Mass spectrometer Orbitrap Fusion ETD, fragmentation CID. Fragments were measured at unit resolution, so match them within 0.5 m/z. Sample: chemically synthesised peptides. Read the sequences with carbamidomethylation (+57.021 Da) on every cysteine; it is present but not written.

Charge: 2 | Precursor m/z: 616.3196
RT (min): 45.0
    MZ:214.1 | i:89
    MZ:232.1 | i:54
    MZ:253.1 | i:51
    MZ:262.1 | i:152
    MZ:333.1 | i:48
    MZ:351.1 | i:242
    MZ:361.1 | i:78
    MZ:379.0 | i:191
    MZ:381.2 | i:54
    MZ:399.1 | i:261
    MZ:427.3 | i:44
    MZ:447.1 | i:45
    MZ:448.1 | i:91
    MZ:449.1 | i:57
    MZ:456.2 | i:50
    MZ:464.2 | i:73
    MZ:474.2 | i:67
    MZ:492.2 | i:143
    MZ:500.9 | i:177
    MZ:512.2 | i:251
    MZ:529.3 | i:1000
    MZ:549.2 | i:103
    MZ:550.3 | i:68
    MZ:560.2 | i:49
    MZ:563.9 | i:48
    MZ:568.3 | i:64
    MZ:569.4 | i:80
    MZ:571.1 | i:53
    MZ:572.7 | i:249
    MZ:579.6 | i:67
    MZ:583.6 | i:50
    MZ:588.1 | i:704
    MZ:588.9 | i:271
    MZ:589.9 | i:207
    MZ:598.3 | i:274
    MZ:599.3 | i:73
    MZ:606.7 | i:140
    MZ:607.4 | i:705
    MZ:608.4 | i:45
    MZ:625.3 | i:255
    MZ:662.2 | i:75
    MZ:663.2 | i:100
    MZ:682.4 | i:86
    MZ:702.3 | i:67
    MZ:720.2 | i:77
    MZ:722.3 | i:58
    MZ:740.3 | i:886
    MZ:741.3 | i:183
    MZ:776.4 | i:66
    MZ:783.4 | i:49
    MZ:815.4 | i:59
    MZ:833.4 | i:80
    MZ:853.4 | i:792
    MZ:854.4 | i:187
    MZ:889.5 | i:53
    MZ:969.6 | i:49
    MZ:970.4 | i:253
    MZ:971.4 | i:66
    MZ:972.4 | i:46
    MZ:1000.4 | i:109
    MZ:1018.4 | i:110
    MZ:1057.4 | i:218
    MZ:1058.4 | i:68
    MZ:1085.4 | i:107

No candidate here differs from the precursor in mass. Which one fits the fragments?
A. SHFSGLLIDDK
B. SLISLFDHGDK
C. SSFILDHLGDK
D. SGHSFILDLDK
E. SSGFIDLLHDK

The answer is E.

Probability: 99%
Ions assigned: 529.3 (y(9)(2+)), 740.3 (y(6)), 853.4 (y(7)), 607.4 (p-H2O(2+)), 399.1 (y(3)), 625.3 (y(5)), 970.4 (b(9)), 512.2 (y(4)), 572.7 (y(10)(2+)), 351.1 (a(4)), 1057.4 (y(9)), 379.0 (b(4)), 854.4 (y(7) isotope), 741.3 (y(6) isotope), 500.9 (y(8)(2+)), 262.1 (y(2)), 492.2 (b(5)), 1000.4 (y(8)), 1085.4 (b(10)), 214.1 (b(3)-H2O), 833.4 (b(8)), 361.1 (b(4)-H2O), 720.2 (b(7)), 464.2 (a(5)), 1058.4 (y(9) isotope), 702.3 (b(7)-H2O), 474.2 (b(5)-H2O), 971.4 (b(9) isotope), 815.4 (b(8)-H2O), 722.3 (y(6)-H2O), 232.1 (b(3)), 427.3 (y(7)(2+))